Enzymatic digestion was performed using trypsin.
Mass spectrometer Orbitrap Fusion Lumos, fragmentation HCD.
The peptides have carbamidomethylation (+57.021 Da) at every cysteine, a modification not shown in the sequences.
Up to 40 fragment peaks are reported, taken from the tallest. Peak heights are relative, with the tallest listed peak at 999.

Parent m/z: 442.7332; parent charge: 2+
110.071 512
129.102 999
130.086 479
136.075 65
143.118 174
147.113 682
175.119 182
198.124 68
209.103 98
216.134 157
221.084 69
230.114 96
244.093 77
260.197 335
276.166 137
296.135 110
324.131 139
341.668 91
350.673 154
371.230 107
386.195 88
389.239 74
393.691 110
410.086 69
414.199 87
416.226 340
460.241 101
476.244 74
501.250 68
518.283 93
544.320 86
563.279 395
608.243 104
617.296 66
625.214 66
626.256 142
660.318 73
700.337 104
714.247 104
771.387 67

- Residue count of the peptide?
  8 amino acid residues.

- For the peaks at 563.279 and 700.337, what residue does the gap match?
  The peaks are 137.058 apart, matching histidine (H) with residue mass 137.059.

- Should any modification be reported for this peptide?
  Nope.

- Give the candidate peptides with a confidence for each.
  1) IAHSAETR	0.99

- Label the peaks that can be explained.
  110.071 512 H immonium
129.102 999 none
130.086 479 none
136.075 65 none
143.118 174 none
147.113 682 none
175.119 182 y1
198.124 68 none
209.103 98 none
216.134 157 none
221.084 69 none
230.114 96 y4-NH3++
244.093 77 none
260.197 335 none
276.166 137 y2
296.135 110 AHS internal
324.131 139 none
341.668 91 y6-H2O++
350.673 154 y6++
371.230 107 none
386.195 88 y7++
389.239 74 none
393.691 110 none
410.086 69 none
414.199 87 none
416.226 340 none
460.241 101 none
476.244 74 y4
501.250 68 none
518.283 93 none
544.320 86 none
563.279 395 y5
608.243 104 none
617.296 66 none
625.214 66 none
626.256 142 none
660.318 73 none
700.337 104 y6
714.247 104 none
771.387 67 none

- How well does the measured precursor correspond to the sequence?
  The calculated m/z is 442.7329, so the error is +0.8 ppm.